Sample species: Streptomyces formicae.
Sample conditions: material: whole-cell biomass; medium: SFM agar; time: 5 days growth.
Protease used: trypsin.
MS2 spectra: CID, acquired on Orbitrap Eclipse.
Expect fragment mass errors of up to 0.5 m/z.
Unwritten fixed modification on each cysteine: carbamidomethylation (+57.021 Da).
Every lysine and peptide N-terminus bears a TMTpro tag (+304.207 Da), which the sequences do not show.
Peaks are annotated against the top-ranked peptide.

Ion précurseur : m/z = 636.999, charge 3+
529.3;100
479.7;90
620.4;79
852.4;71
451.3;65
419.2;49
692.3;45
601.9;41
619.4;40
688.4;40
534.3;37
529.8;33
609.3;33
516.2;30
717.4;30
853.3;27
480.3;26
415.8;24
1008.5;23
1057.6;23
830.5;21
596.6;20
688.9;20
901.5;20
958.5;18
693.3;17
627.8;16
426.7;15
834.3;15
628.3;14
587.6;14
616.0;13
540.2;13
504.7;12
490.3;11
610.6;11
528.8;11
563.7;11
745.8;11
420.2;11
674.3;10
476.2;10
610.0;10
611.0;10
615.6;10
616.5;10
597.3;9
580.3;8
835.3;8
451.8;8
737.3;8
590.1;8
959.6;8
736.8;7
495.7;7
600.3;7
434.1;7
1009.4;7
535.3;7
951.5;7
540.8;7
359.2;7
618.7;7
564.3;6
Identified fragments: b4^2 at 359.2, y3 at 419.2, y7^2 at 426.7, y8^2 at 476.2, b7^2 at 479.7, y9-18^2 at 495.7, y9^2 at 504.7, b8^2 at 529.3, y4 at 534.3, y4 isotope at 535.3, y10^2 at 540.2, y11^2 at 596.6, b9^2 at 609.3, y6-18 at 674.3, b11^2 at 688.4, y6 at 692.3, y6 isotope at 693.3, b4 at 717.4, b12^2 or y14^2 at 745.8, b5 at 830.5, y7 at 852.4, y7 isotope at 853.3, b6 at 901.5, y8 at 951.5, b7 at 958.5, b7 isotope at 959.6, y9 at 1008.5, y9 isotope at 1009.4, b8 at 1057.6
ID: DTPVLAGVCGTDPFR, confident
Modified residues: only the fixed ones; Chemical formula: C77[13C]7H134N20[15N]2O26S; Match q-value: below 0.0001; Precursor neutral mass: 1907.975 Da; Residues the ladder does not order: D1-V4, G10-T11, P13-R15